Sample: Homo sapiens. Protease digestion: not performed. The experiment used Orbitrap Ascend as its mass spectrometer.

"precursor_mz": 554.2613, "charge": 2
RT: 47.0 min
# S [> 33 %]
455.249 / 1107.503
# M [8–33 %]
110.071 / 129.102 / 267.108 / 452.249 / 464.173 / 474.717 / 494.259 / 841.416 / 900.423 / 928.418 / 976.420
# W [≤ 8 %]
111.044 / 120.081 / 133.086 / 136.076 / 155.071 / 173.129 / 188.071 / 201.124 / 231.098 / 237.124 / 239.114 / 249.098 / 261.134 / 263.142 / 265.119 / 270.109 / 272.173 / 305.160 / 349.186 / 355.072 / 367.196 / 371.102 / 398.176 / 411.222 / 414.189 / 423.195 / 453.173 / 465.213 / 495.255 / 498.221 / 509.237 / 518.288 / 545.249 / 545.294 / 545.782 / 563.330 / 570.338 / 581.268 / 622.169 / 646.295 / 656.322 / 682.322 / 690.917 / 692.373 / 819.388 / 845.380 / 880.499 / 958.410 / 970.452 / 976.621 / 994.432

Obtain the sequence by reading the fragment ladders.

The precursor has m/z 554.2613 and charge 2+, which gives a neutral mass of 1106.508 Da.

The y ions, taken from the C-terminus, build up from water plus a proton (19.018):
y2 263.142: +244.124 = perhaps F + P, or L/I + M (order unknown)
y? 841.416: +578.274 = a gap, not read here
y? 970.452: +129.036 = E
MH+ - last y ion: 137.06 = H

b series, N-terminal end first, starting from the mass of a proton (1.007):
b2 267.108: +266.101 = perhaps E + H (order unknown)
b? 453.173: +186.065 = perhaps W, or A + D, or E + G (order unknown)
b? 581.268: +128.095 = K
b? 682.322: +101.054 = T
b? 845.380: +163.058 = Y
b? 976.420: +131.040 = M
How far from the last b ion to MH+ minus water? 113.08 = L/I

What the steps support is HE<186.065>KTYML; they leave the rest open. L stands for leucine or isoleucine, which have the same mass.

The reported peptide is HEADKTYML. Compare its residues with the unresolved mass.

Gap 186.065 -> AD (186.064)
The whole peptide comes to 1106.507 Da, against 1106.508 measured.

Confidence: very high, 99%
Assignments:
110.071 immonium H
136.076 immonium Y
239.114 a2
249.098 b2-H2O
263.142 y2
267.108 b2
414.189 b7-H2O^2
423.195 b7^2
453.173 b4
509.237 y4-H2O
545.249 p-H2O^2
581.268 b5
682.322 b6
841.416 y7
845.380 b7
958.410 b8-H2O
970.452 y8
976.420 b8